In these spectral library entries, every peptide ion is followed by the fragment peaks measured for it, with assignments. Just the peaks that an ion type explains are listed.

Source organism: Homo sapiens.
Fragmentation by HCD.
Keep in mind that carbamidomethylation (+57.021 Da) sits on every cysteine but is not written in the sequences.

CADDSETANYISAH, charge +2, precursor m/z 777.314
{1322.5481, 18%} (y12)
{1305.5305, 3%} (y12-NH3)
{1304.5482, 2%} (y12-H2O)
{1207.5194, 14%} (y11)
{1074.4794, 3%} (y10-H2O)
{1005.4659, 15%} (y9)
{987.4442, 3%} (y9-H2O)
{876.4241, 36%} (y8)
{779.2510, 6%} (b7)
{775.3715, 24%} (y7)
{768.2992, 7%} (prec-H2O++)
{758.3502, 2%} (y7-NH3)
{704.3365, 22%} (y6)
{678.1974, 3%} (b6)
{660.1914, 3%} (b6-H2O)
{590.2938, 12%} (y5)
{549.1594, 7%} (b5)
{531.1498, 3%} (b5-H2O)
{462.1287, 23%} (b4)
{444.1192, 3%} (b4-H2O)
{427.2323, 25%} (y4)
{391.1980, 3%} (internal NYI)
{347.1021, 44%} (b3)
{329.0906, 3%} (b3-H2O)
{318.0945, 3%} (internal DDS)
{314.1460, 59%} (y3)
{287.1347, 2%} (internal TAN)
{232.0752, 66%} (b2)
{227.1140, 21%} (y2)
{209.1036, 2%} (y2-H2O)
{204.0804, 100%} (a2)
{203.0661, 2%} (internal DS)
{201.1232, 2%} (internal IS)
{156.0769, 70%} (y1)
{136.0759, 10%} (immonium Y)
{133.0432, 32%} (a1)
{110.0716, 28%} (immonium H)
Probability: 99%

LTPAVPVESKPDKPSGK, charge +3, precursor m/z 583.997
{1268.6881, 6%} (y12)
{1072.5667, 4%} (y10)
{943.5219, 5%} (y9)
{856.4910, 2%} (y8)
{728.3950, 23%} (y7)
{710.3828, 4%} (y7-H2O)
{684.3828, 4%} (y13++)
{634.8467, 24%} (y12++)
{625.8418, 4%} (y12-H2O++)
{586.3201, 3%} (y11++)
{541.3005, 7%} (internal PVESK)
{536.7880, 3%} (y10++)
{527.7811, 2%} (y10-H2O++)
{516.3152, 9%} (y5)
{413.2021, 5%} (internal PVES)
{388.2194, 14%} (y4)
{370.2097, 3%} (y4-H2O)
{365.2205, 2%} (b4-H2O)
{364.7018, 2%} (y7++)
{341.1819, 4%} (internal KPD)
{326.1712, 9%} (internal PVE)
{291.1679, 2%} (y3)
{268.1659, 10%} (internal PAV)
{215.1395, 7%} (b2)
{204.1345, 3%} (y2)
{197.1289, 14%} (b2-H2O)
{187.1445, 14%} (a2)
{186.1239, 2%} (y2-H2O)
{147.1131, 9%} (y1)
{130.0867, 6%} (y1-NH3)
{129.1026, 100%} (y1-H2O)
{102.0556, 5%} (immonium E)
Probability: 99%